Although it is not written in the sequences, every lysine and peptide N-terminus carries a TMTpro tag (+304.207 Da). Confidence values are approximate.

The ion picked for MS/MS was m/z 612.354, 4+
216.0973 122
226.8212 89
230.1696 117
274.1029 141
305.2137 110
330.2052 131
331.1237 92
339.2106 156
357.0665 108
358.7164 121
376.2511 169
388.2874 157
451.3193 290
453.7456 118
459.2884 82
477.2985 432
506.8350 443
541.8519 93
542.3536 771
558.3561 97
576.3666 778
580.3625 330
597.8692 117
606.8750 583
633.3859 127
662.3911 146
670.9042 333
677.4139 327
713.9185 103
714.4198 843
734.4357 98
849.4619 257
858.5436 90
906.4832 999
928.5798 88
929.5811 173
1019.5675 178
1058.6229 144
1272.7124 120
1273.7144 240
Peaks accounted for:
| m/z | ion |
|---|---|
| 451.3193 | y1 +K |
| 580.3625 | y2 +E |
| 506.8350 | y3++ +K |
| 542.3536 | y4++ +A |
| 606.8750 | y5++ +E |
| 670.9042 | y6++ +Q |
| 714.4198 | y7++ +S |
| 376.2511 | b1 +A |
| 477.2985 | b2 +T |
| 576.3666 | b3 +V |
| 677.4139 | b4 +T |
| 734.4357 | b5 +G |
| 849.4619 | b6 +D |
| 906.4832 | b7 +G |
| 1019.5675 | b8 +L |
| 597.8692 | y5-H2O++ |
| 662.3911 | y6-NH3++ |
| 459.2884 | b2-H2O |
| 558.3561 | b3-H2O |
| 216.0973 | internal SQ |
| 274.1029 | internal TGD |
| 331.1237 | internal TGDG |
| 633.3859 | internal EAK |
| 305.2137 | cleaved tag |
Proposed peptide: ATVTGDGLSQEAKEK
Confidence: 99%
Alternative assignments: none
Modifications: only the fixed ones
Formula: C87[13C]21H183N21[15N]6O35
Calculated mass: 2445.3897 Da
Matched intensity: 79%

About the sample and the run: Proteins were digested with trypsin. Analysis was carried out on Orbitrap Fusion Lumos.